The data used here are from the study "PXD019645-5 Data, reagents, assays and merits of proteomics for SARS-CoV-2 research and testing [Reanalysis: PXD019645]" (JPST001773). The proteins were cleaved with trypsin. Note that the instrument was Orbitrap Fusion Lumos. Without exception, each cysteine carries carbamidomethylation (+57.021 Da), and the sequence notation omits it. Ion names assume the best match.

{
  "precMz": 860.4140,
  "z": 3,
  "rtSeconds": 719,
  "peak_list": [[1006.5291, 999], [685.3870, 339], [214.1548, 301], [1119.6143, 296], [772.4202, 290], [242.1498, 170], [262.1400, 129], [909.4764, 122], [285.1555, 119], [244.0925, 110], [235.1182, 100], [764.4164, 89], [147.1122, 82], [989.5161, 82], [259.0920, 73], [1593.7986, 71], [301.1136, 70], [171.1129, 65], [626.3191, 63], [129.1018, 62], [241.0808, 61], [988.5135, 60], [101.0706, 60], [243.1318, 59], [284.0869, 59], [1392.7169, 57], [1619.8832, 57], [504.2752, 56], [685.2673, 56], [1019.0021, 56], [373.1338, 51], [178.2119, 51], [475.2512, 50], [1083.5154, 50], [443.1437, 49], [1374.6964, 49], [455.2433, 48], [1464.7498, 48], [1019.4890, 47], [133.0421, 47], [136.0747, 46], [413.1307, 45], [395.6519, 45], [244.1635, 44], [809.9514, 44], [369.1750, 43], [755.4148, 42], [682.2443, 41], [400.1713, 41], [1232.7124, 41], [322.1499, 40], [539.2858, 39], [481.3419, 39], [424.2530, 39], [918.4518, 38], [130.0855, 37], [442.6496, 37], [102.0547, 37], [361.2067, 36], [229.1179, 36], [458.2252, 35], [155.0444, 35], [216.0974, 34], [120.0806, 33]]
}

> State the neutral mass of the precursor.
2578.220 Da, where the mass equals 3 times (m/z − 1.00728).

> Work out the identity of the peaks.
147.11 y1 +K | 262.14 y2 +D | 361.21 y3 +V | 475.25 y4 +N | 685.39 y6 +PI | 772.42 y7 +S | 909.48 y8 +H | 455.24 y8++ | 1006.53 y9 +P | 1119.61 y10 +L | 1392.72 y12 +CI | 1019.00 y18++ | 1083.52 y19++ +E | 171.11 b2 +IG | 285.16 b3 +N | 129.10 y1-H2O | 130.09 y1-NH3 | 458.23 y4-NH3 | 988.51 y9-H2O | 216.10 int NE-CO | 229.12 int DL | 235.12 int PH | 241.08 int EE-H2O | 243.13 int LE | 244.09 int NE | 259.09 int EE | 301.11 int GNE | 322.15 int PHS | 373.13 int NEE | 424.25 int PINV | 539.29 int PINVD | 102.05 immonium E | 133.04 immonium C(cam)

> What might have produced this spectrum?
IGNEESDLEEACILPHSPINVDK
Conf.: firm

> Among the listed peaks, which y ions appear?
y1, y2, y3, y4, y6, y7, y8, y9, y10, y12, y18 and y19.

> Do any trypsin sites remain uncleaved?
None present.